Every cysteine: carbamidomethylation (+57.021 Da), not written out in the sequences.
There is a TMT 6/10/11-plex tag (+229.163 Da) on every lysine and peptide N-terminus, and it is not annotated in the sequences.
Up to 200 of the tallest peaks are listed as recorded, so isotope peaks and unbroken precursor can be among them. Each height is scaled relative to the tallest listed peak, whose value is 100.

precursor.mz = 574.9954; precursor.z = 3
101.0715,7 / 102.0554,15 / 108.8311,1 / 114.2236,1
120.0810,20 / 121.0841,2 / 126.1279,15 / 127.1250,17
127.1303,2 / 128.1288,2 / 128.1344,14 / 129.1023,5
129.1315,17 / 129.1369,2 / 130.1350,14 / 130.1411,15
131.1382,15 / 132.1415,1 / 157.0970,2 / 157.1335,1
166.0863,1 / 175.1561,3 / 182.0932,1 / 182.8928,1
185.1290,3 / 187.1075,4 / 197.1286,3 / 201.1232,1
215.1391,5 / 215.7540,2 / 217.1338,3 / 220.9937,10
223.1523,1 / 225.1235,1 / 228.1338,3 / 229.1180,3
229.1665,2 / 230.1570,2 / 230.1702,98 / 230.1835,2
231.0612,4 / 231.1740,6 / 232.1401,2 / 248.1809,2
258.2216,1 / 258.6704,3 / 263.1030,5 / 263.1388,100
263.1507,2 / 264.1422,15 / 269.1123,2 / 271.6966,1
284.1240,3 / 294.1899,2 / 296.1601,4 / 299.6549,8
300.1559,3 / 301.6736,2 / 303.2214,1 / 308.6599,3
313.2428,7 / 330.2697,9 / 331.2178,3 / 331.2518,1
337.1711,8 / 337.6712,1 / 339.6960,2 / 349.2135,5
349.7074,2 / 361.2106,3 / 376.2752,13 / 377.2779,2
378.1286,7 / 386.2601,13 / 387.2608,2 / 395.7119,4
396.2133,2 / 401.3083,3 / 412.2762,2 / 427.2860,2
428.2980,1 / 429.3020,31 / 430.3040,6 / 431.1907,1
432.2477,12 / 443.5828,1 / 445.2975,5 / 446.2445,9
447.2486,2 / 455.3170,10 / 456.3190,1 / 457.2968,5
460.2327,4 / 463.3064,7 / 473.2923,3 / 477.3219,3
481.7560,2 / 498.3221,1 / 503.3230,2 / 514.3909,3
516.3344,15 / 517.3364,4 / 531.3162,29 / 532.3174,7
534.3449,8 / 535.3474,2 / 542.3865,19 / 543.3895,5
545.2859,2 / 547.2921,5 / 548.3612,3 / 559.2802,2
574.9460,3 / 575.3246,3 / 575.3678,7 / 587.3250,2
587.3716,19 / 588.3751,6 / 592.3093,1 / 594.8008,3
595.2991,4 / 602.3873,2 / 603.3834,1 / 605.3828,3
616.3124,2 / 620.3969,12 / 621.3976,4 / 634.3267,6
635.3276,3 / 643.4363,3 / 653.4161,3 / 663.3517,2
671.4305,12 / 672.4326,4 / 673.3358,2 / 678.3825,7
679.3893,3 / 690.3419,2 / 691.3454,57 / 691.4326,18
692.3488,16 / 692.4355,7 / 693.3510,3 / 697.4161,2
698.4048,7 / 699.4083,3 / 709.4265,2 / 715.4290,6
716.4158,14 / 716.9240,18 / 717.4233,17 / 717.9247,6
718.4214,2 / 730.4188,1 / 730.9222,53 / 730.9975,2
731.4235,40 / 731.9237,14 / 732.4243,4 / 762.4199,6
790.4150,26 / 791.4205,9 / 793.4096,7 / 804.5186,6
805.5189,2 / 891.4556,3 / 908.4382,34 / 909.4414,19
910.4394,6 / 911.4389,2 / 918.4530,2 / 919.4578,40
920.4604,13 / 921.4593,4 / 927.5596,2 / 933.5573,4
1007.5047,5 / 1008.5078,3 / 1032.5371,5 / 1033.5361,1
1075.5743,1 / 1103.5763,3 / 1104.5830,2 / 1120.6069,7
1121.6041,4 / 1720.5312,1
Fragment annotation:
ion	m/z
y1	166.0863
y2	263.1388
y3	620.3969
y4	691.4326
y5	804.5186
y6	933.5573
b1	331.2178
b2	446.2445
b3	547.2921
b4	634.3267
b5	691.3454
b6	790.4150
b7	919.4578
b8	1032.5371
b9	1103.5763
b10++	730.9222
y3-H2O	602.3873
b4-H2O	616.3124
b5-H2O	673.3358
a1	303.2214
a5	663.3517
a6	762.4199
a7	891.4556
internal IAK	542.3865
internal EIAK	671.4305
immonium E	102.0554
immonium F	120.0810
whole tag	230.1702
reporter ion	126.1279
reporter ion	127.1250
reporter ion	127.1303
reporter ion	128.1288
reporter ion	128.1344
reporter ion	129.1315
reporter ion	129.1369
reporter ion	130.1350
reporter ion	130.1411
reporter ion	131.1382
immonium F M+1	121.0841
reporter ion M+1	132.1415
whole tag M+1	231.1740
y2 M+1	264.1422
b2 M+1	447.2486
internal IAK M+1	543.3895
y3 M+1	621.3976
b4 M+1	635.3276
internal EIAK M+1	672.4326
b5 M+1	692.3488
y4 M+1	692.4355
b5 M+2	693.3510
b10++ M+1	731.4235
b10++ M+2	731.9237
b10++ M+3	732.4243
b6 M+1	791.4205
y5 M+1	805.5189
b7 M+1	920.4604
b7 M+2	921.4593
b8 M+1	1033.5361
b9 M+1	1104.5830
Peptide candidates:
* TDTSGVEIAKPF: firm
Modified residues: only the fixed ones | Molecular formula: C72[13C]8H129N15[15N]2O24 | Calculated mass: 1721.9605 Da | Precursor mass error: +2.2 ppm | Matched intensity: 57% | Backbone bonds with an ion: 11 of 11 | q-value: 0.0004 | Protein's organism: Oceanidesulfovibrio marinus | Specificity: one end was not made by the enzyme | Residues the ladder does not order: none

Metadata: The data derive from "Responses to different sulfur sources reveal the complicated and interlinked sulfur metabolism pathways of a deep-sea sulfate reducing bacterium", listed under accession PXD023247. Sample from Oceanidesulfovibrio marinus. Sample details: run type: fraction series; strain: CS1; material: cells. The sample was digested using trypsin. Run on Q Exactive Plus, fragmented with HCD.